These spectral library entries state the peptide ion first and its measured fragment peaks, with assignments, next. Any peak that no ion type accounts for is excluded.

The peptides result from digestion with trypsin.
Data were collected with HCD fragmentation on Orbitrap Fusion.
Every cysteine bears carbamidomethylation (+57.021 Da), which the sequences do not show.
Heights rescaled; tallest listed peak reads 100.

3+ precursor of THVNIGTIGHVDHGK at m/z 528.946
147.113 38 y1+
187.107 22 y2-NH3+
204.134 29 y2+
239.114 100 b2+
338.182 28 b3+
341.193 33 y3+
346.677 12 y6++
375.188 17 y7++
452.225 16 b4+
456.220 15 y4+
495.263 23 y14+++
510.763 11 y10++
522.942 14 p-H2O+++
555.287 19 y5+
565.308 11 b5+
622.329 12 b6+
624.326 23 y12++
664.856 12 y13-H2O++
673.861 28 y13++
692.347 15 y6+
705.366 14 b7-H2O+
723.378 15 b7+
749.367 47 y7+
862.450 11 y8+
1020.518 26 y10+
Match confidence: 0.99